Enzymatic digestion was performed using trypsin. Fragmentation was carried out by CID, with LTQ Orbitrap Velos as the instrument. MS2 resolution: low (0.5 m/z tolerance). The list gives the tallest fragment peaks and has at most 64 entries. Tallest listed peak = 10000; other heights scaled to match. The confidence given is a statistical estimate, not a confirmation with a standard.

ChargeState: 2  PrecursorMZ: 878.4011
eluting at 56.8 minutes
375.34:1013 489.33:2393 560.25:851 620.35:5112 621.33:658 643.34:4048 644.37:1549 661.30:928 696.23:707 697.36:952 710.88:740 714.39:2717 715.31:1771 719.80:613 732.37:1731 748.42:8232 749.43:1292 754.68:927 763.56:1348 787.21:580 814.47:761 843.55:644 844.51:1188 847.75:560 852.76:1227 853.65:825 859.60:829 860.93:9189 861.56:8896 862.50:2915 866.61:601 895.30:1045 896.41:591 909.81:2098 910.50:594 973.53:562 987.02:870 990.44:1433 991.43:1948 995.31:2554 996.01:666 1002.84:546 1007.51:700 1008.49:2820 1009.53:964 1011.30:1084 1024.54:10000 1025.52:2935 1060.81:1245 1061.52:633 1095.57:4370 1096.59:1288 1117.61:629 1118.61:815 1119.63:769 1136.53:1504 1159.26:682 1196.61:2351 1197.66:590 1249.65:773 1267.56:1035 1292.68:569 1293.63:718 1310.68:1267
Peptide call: DN(deam)SQNTAYLQMNSLR
Confidence: 85%
Close rivals: DDSQNTAYLQMNSLR (5%); DNSQ(deam)NTAYLQMNSLR (5%)
Monoisotopic mass: 1754.7894 Da
Matched intensity: 72%
Bond coverage: 10 of 14
Observed mass: 1754.788 Da
Peaks accounted for for the leading candidate: 375.34 (y3+) | 489.33 (y4+) | 620.35 (y5+) | 748.42 (y6+) | 861.56 (y7+) | 1024.54 (y8+) | 1095.57 (y9+) | 1196.61 (y10+) | 1310.68 (y11+) | 763.56 (y13++) | 560.25 (b5+) | 661.30 (b6+) | 732.37 (b7+) | 895.30 (b8+) | 1008.49 (b9+) | 1136.53 (b10+) | 1267.56 (b11+) | 843.55 (y7-H2O+) | 844.51 (y7-NH3+) | 1007.51 (y8-NH3+) | 1292.68 (y11-H2O+) | 1293.63 (y11-NH3+) | 710.88 (y12-H2O++) | 643.34 (b6-H2O+) | 714.39 (b7-H2O+) | 990.44 (b9-H2O+) | 991.43 (b9-NH3+) | 1118.61 (b10-H2O+) | 1249.65 (b11-H2O+) | 621.33 (y5+ M+1) | 644.37 (b6-H2O+ M+1) | 749.43 (y6+ M+1) | 862.50 (y7+ M+1) | 896.41 (b8+ M+1) | 1009.53 (b9+ M+1) | 1025.52 (y8+ M+1) | 1096.59 (y9+ M+1) | 1197.66 (y10+ M+1)